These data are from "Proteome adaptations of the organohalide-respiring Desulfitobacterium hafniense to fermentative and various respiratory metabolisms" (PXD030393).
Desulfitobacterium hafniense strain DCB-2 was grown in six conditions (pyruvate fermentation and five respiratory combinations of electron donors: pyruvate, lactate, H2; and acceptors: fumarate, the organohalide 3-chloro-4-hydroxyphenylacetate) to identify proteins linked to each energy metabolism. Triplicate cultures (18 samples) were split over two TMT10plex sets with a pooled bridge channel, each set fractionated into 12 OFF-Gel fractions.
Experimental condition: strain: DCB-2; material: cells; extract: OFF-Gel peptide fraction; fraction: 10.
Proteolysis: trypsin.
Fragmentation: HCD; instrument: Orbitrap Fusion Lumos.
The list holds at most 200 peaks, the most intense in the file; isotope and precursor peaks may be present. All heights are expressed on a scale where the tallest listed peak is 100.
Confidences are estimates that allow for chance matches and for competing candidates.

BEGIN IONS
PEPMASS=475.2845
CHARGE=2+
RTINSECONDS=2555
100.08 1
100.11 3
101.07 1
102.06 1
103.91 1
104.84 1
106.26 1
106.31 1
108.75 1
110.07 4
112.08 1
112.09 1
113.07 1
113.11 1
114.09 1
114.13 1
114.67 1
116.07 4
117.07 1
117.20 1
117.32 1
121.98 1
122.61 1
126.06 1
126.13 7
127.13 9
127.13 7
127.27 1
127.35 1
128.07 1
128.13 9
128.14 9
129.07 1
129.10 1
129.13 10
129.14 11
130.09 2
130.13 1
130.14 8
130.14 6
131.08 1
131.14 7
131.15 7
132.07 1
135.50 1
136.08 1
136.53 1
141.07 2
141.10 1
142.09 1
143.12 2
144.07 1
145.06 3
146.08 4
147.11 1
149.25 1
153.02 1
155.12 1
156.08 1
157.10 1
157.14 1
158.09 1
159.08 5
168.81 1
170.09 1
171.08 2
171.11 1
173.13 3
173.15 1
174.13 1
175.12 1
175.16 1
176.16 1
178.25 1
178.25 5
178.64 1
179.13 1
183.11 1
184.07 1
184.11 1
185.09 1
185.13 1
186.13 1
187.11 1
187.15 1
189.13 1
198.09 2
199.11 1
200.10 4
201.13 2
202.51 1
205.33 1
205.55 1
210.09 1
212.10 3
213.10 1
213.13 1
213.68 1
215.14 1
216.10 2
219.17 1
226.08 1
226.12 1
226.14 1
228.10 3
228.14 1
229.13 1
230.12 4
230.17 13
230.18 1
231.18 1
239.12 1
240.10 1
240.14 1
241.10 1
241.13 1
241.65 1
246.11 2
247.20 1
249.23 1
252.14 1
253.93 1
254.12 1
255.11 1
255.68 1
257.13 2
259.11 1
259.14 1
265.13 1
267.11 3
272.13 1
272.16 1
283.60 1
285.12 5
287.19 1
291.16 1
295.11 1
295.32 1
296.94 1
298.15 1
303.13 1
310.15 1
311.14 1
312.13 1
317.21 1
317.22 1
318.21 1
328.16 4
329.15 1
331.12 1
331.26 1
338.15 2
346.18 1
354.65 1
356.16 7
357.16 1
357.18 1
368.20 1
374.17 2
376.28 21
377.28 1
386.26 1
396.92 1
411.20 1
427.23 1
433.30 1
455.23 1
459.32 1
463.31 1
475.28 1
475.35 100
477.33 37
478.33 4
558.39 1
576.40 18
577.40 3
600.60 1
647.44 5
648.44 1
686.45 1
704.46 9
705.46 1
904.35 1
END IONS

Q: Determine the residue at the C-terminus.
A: Lysine (K)

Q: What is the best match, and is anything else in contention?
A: {"SGTGAVTK(+229.16)": "99%"}

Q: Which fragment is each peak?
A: 477.33 is y(2), 376.28 is y(1), 576.40 is y(3), 230.17 is intact tag, 129.14 is reporter ion, 129.13 is reporter ion, 127.13 is reporter ion, 128.13 is reporter ion, 704.46 is y(5), 128.14 is reporter ion, 130.14 is reporter ion, 127.13 is reporter ion, 131.14 is reporter ion, 131.15 is reporter ion, 356.16 is b(5)-H2O, 126.13 is reporter ion, 130.14 is reporter ion, 285.12 is b(4)-H2O, 647.44 is y(4), 159.08 is internal-GT, 230.12 is internal-TGA, 478.33 is y(2) iso1, 145.06 is b(2), 173.13 is internal-VT-CO, 577.40 is y(3) iso1, 212.10 is internal-TGA-H2O, 228.10 is b(3)-H2O, 198.09 is internal-GTG-H2O, 143.12 is internal-AV-CO, 374.17 is b(5), 201.13 is internal-VT, 141.07 is internal-GT-H2O, 216.10 is internal-GTG, 246.11 is b(3), 705.46 is y(5) iso1, 303.13 is b(4), 459.32 is y(2)-H2O, 131.08 is internal-GT-CO, 346.18 is a(5), 129.07 is internal-GA, 117.07 is a(2), 377.28 is y(1) iso1, 558.39 is y(3)-H2O, 231.18 is intact tag iso1, 357.16 is b(5)-H2O iso1, 228.14 is internal-GAV, 183.11 is internal-VT-H2O, 686.45 is y(5)-H2O, 648.44 is y(4) iso1, 171.11 is internal-AV, 455.23 is b(6)-H2O, 272.16 is internal-AVT, 130.13 is reporter ion, 174.13 is internal-VT-CO iso1, 101.07 is internal-GA-CO

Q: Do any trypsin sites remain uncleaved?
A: The peptide contains none.

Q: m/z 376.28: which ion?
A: m/z: 376.28 | Ion: y(1) | Description: the last residue (K), charge 1+

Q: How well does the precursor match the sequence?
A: Calculated m/z: 475.2794; error: +10.7 ppm.

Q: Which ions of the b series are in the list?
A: b2, b3, b4 and b5.